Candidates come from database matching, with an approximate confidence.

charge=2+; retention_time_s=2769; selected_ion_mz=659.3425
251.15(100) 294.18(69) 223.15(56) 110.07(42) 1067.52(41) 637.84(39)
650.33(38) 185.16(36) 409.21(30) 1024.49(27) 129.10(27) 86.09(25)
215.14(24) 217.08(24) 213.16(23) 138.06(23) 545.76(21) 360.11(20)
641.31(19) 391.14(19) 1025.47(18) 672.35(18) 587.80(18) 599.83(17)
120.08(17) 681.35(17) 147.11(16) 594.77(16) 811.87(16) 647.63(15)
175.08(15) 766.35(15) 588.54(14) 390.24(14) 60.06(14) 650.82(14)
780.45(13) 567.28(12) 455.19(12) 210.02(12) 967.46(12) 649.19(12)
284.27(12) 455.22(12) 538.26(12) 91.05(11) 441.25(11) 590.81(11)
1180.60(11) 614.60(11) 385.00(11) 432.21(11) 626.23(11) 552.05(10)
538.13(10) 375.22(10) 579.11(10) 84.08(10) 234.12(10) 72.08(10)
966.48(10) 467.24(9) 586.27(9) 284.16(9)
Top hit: HLTSLEVEDFK
How sure: 99%
Runners-up: -
Modified residues: none
Chemical formula: C59H92N14O20
Mass error: +7.0 ppm
Matched intensity: 47%
Cleavages seen: 9 of 10
Observed mass: 1316.670 Da
Order not fixed by the main ion series: S4-L5
Assigned peaks: y(1) at 147.11; y(2) at 294.18; y(3) at 409.21; y(4) at 538.26; y(6) at 766.35; y(8) at 966.48; y(9) at 1067.52; y(10) at 1180.60; y(10)^2+ at 590.81; b(2) at 251.15; b(6) at 681.35; b(9) at 1024.49; a(2) at 223.15; p-18^2+ at 650.33; p-17^2+ at 650.82; internal LT at 215.14; imm(V) at 72.08; imm(K-17) at 84.08; imm(L/I) at 86.09; imm(H) at 110.07; imm(F) at 120.08

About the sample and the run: Sample origin: Morus alba. For digestion, trypsin was used. Run on 6550 iFunnel Q-TOF LC/MS, fragmented with CID.